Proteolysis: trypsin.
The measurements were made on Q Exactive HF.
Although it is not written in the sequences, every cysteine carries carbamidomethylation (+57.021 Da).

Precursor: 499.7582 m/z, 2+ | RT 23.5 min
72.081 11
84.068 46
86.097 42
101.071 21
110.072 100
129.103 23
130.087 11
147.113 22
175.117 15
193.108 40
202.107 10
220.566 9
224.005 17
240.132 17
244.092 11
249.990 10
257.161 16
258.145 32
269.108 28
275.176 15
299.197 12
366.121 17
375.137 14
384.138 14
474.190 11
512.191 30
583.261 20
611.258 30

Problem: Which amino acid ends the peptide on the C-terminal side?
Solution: Lysine, i.e. K.

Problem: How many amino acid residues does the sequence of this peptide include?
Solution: The peptide is 8 residues long.

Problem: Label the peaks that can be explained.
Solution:
* 72.081 = imm V
* 86.097 = imm L/I
* 101.071 = imm Q
* 110.072 = imm H
* 129.103 = y1-18
* 130.087 = y1-17
* 147.113 = y1
* 244.092 = internal-DQ
* 257.161 = y2-18
* 258.145 = y2-17
* 269.108 = b2
* 275.176 = y2
* 366.121 = b3-18
* 375.137 = internal-MDQ
* 384.138 = b3
* 512.191 = b4
* 611.258 = b5

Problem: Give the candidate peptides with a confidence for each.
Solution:
#1 HMDQVLQK (99%)

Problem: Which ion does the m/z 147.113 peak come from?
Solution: You are looking at y1 at m/z 147.113, which corresponds to the last residue (K), charge 1+.